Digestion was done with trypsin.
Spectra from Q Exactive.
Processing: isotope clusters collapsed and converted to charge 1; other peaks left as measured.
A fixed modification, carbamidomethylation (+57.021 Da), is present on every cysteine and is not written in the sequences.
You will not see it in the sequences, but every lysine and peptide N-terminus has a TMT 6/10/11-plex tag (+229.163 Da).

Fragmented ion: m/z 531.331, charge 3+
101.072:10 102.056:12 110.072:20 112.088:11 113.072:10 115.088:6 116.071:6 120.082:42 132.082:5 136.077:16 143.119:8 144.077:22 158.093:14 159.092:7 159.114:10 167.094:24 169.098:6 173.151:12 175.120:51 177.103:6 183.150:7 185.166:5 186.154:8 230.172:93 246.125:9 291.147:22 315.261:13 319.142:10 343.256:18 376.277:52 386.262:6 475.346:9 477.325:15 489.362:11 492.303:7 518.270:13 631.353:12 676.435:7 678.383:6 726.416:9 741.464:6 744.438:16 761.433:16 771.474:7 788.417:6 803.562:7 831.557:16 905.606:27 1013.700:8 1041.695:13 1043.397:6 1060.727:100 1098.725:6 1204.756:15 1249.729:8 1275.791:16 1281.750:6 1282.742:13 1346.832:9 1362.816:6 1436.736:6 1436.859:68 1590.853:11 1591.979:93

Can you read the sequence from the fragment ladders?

From precursor m/z 531.331 and charge 3+, the neutral mass comes to 1590.971 Da.

For the y series, read from the C-terminus and start from water plus a proton (19.018):
y1 175.120: +156.102 = R
y? 761.433: +586.313 = a gap of unknown composition
y? 1249.729: +488.296 = possibly K(+229.16) + M (order not shown)
From the last y ion to the intact peptide (MH+): 342.25 = L/I with the terminal +229.16

b series read N-terminus first; origin at a proton (1.007):
b1 343.256: +342.249 = L/I with the terminal +229.16
b3 831.557: +488.301 = possibly K(+229.16) + M (order not shown)
b5 1041.695: +210.138 = possibly L/I + P (order not shown)
b6 1204.756: +163.061 = Y
b7 1275.791: +71.035 = A
b8 1346.832: +71.041 = A
Going from the last b ion to the whole peptide (MH+ minus water): 227.14 = possibly A + R, or L/I + N, or Q + V (order not shown)

From b 1346.832, y 175.120 and the neutral mass: 71.03 = A

Sequence with mass gaps: L<488.301><210.138>YAAAR. Read L as L or I.

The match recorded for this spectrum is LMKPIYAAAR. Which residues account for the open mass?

- MK(tmt): calculated 488.298, observed 488.301
- PI: calculated 210.137, observed 210.138
Peptide mass: 1590.969 Da (calculated).

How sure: 99%
Peak identities: 112.09: Imm-R-17 | 136.08: Imm-Y | 158.09: y(1)-17 | 175.12: y(1) | 230.17: whole tag | 315.26: a(1) | 343.26: b(1) | 761.43: y(7) | 803.56: a(3) | 831.56: b(3) | 1013.70: a(5) | 1041.70: b(5) | 1204.76: b(6) | 1249.73: y(9) | 1275.79: b(7) | 1346.83: b(8) | 1591.98: precursor